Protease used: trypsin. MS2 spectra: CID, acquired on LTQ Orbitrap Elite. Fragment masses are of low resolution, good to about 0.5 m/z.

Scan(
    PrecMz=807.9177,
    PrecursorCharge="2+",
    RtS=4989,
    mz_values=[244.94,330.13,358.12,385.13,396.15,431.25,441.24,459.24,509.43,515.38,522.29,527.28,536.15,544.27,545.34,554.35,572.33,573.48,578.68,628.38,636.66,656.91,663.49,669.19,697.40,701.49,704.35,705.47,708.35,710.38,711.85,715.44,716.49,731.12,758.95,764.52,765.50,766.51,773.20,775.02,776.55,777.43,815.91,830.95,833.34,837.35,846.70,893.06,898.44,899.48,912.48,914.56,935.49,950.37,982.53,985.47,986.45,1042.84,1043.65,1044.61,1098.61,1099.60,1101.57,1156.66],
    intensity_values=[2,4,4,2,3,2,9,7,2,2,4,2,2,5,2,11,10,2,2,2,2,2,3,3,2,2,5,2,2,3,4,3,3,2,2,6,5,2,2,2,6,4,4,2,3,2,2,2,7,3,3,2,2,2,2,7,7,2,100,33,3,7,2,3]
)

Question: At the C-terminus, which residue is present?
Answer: Arginine, R.

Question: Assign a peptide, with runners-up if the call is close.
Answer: TLDEIPLEAETVER
Confidence: 99%

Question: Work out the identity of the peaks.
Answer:
m/z 704.35: y6
m/z 833.34: y7
m/z 1043.65: y9
m/z 522.29: y9++
m/z 1156.66: y10
m/z 330.13: b3
m/z 459.24: b4
m/z 572.33: b5
m/z 982.53: b9
m/z 441.24: b4-H2O
m/z 554.35: b5-H2O
m/z 764.52: b7-H2O
m/z 431.25: a4
m/z 544.27: a5
m/z 573.48: b5 iso1
m/z 705.47: y6 iso1
m/z 1044.61: y9 iso1

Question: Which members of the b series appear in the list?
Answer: b3, b4, b5 and b9.

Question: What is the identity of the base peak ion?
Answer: The identity of the m/z 1043.65 peak is y9: the last 9 residues (PLEAETVER), charge 1+.

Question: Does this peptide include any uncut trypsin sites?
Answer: It has none.

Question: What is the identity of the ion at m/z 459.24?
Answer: The peak at m/z 459.24 is b4: the first 4 residues (TLDE), charge 1+.